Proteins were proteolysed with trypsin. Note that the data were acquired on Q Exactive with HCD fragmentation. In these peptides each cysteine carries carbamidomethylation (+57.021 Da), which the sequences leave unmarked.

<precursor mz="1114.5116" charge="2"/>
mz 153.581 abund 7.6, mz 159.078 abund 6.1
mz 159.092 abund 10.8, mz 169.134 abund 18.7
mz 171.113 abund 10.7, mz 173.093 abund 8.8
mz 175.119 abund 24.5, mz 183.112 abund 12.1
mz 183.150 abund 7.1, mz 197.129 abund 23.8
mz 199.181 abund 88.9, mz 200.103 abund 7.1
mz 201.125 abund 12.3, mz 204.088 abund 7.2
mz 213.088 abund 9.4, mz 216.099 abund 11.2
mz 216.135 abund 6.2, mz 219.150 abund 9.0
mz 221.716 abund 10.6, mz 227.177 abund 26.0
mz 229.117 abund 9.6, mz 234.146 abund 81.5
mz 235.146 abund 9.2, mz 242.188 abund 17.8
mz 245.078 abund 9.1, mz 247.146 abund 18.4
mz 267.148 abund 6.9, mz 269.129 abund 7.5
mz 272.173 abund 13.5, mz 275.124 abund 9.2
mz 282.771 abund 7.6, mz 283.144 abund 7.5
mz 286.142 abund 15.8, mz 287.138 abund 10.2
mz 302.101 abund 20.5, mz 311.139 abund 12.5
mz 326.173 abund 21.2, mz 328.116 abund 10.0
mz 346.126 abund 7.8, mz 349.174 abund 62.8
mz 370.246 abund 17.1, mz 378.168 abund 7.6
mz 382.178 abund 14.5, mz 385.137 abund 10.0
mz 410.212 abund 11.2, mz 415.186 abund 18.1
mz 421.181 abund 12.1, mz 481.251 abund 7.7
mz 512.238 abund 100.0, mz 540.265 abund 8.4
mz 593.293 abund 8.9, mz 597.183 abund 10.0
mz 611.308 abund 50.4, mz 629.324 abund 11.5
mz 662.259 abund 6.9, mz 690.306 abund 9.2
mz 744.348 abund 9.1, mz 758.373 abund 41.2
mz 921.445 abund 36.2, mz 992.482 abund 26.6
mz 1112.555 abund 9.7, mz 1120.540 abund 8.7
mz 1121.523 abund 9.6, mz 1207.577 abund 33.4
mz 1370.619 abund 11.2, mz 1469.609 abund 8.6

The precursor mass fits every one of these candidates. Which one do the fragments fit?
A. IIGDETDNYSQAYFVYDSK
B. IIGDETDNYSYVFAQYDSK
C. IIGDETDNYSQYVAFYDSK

Option A. Per candidate, the matched b and y ions number 13 for A, 9 for B and 10 for C.

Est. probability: 99%
Peak annotations: 171.113 is IG internal | 199.181 is a2+ | 200.103 is QA internal | 216.099 is SQ internal | 216.135 is y2-H2O+ | 219.150 is FV-CO internal | 227.177 is b2+ | 234.146 is y2+ | 245.078 is DE internal | 247.146 is FV internal | 269.129 is SQA-H2O internal | 283.144 is YF-CO internal | 286.142 is IGD internal | 287.138 is SQA internal | 302.101 is GDE internal | 311.139 is YF internal | 328.116 is DET-H2O internal | 346.126 is DET internal | 349.174 is y3+ | 378.168 is VYD internal | 382.178 is AYF internal | 410.212 is YFV internal | 415.186 is IGDE internal | 481.251 is AYFV internal | 512.238 is y4+ | 593.293 is y5-H2O+ | 611.308 is y5+ | 629.324 is b6+ | 744.348 is b7+ | 758.373 is y6+ | 921.445 is y7+ | 992.482 is y8+ | 1120.540 is y9+ | 1207.577 is y10+ | 1370.619 is y11+